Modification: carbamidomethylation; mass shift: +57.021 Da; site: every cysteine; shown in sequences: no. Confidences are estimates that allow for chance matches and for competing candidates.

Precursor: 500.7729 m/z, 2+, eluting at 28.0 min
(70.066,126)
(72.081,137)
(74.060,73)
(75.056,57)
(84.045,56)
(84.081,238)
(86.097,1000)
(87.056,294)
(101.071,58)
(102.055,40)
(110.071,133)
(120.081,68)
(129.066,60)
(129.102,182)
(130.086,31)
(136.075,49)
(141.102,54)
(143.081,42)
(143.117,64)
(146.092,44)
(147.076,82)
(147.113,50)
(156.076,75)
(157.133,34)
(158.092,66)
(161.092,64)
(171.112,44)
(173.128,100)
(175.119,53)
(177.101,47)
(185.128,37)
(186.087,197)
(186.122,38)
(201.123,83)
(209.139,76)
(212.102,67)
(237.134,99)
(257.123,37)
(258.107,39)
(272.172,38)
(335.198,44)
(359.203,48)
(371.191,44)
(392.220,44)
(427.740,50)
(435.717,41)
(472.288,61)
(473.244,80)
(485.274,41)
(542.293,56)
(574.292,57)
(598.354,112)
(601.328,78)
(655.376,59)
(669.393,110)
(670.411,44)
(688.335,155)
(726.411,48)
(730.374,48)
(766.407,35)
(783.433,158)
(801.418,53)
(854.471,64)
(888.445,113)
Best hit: KVADALANAAG, probable
PTMs: none
Molecular formula: C42H73N13O15
Mass error: -3.7 ppm
Matched intensity: 45%
Order not shown by the fragments: K1-A5, A10-G11
Fragment ions: 86.10 = L/I immonium | 87.06 = N immonium | 84.08 = K-17 immonium | 783.43 = b8 | 72.08 = V immonium | 598.35 = b6 | 669.39 = b7 | 147.08 = y2 | 854.47 = b9 | 129.07 = y2-18 | 427.74 = b9^2+ | 371.19 = int. ADAL | 392.22 = b8^2+ | 335.20 = b7^2+ | 485.27 = b5 | 258.11 = int. ADA | 257.12 = int. ANA | 766.41 = b8-17

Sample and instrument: Experimental condition: material: lung. Proteolytic enzyme: trypsin. MS/MS fragmentation: HCD.